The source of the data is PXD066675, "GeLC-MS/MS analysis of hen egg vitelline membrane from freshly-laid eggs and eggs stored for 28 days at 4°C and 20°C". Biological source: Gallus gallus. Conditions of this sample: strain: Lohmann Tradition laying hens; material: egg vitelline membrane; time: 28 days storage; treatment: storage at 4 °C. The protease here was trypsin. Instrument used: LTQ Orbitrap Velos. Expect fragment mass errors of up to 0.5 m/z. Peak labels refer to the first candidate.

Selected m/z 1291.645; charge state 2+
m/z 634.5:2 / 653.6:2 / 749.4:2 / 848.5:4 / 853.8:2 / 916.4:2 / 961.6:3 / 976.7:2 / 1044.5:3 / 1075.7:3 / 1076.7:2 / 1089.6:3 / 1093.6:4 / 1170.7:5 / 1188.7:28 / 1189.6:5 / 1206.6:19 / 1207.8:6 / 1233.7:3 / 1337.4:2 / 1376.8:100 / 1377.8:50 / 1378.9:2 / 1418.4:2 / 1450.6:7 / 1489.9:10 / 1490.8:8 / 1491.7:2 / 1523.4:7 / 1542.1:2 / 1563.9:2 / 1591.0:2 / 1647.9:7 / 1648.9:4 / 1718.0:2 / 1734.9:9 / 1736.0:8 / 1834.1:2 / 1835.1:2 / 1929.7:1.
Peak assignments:
y5 653.6
y12 1376.8
y13 1489.9
y14 1591.0
y15 1647.9
y16 1734.9
b5 634.5
b6 749.4
b7 848.5
b10 1093.6
b11 1206.6
y16-NH3 1718.0
b10-H2O 1075.7
b11-H2O 1188.7
b11 13C 1207.8
y12 13C 1377.8
y13 13C 1490.8
y15 13C 1648.9
y16 13C 1736.0
Putative peptide: VQC(cam)VFDVSGTLPPEEASLVYFPK
Posterior probability: 0.90
Modifications: carbamidomethylation on C3
Formula: C119H180N26O36S
Calculated mass: 2581.2774 Da
Explained intensity: 82%
Bonds covered: 8 of 22
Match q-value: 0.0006
Taxon: Gallus gallus
Measured neutral mass: 2581.275 Da
Order not shown by the fragments: V1-F5, P12-L18, V19-K23